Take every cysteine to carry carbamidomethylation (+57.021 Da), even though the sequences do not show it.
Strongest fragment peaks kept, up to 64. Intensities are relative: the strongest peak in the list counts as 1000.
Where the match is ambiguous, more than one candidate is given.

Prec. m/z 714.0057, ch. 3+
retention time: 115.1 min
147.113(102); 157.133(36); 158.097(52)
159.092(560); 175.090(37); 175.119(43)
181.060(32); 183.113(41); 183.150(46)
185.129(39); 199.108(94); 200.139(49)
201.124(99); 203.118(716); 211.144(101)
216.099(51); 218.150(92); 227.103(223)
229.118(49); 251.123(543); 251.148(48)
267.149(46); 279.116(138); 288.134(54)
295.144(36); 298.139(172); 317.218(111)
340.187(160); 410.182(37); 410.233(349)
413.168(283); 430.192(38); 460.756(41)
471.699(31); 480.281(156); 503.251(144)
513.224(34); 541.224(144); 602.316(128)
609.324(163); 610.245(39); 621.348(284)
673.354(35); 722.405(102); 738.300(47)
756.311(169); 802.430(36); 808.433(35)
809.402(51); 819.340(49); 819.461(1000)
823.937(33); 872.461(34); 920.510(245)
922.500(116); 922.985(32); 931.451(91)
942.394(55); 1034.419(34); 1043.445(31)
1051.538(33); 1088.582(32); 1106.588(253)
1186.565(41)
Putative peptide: FMPEADQSQWTPLEYVAK - very strong
Mods: none; Molecular formula: C98H142N22O30S; Calculated monoisotopic mass: 2138.9983 Da; Mass error: -1.4 ppm; Matched intensity: 72%; Bond coverage: 11 of 17; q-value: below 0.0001; Protein: Dihydropteridine reductase (NEMVEDRAFT_v1g242045, A7S0R5); Taxon: Nematostella vectensis; Measured neutral mass: 2138.995 Da; Order not fixed by the main ion series: F1-M2, P3-Q7, S8-Q9
Peak assignments:
ion	m/z
y1+	147.113
y2+	218.150
y3+	317.218
y4+	480.281
y5+	609.324
y6+	722.405
y7+	819.461
y7++	410.233
y8+	920.510
y8++	460.756
y9+	1106.588
y16++	931.451
b2+	279.116
b7+	819.340
b9+	1034.419
y2-H2O+	200.139
y2-NH3+	201.124
y7-NH3+	802.430
y9-H2O+	1088.582
y14-H2O++	809.402
a2+	251.123
internal-PL-CO	183.150
internal-TP	199.108
internal-PL	211.144
internal-QS	216.099
internal-PE	227.103
internal-WT	288.134
internal-PEA	298.139
internal-PLE	340.187
internal-PEAD	413.168
internal-PLEY	503.251
internal-PEADQ	541.224
internal-PLEYV	602.316
internal-PLEYVA	673.354
Imm-W	159.092

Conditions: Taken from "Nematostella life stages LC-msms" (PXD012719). Taxonomy: Nematostella vectensis. Enzyme: trypsin. The instrument in this experiment was Q Exactive; ions were fragmented by HCD.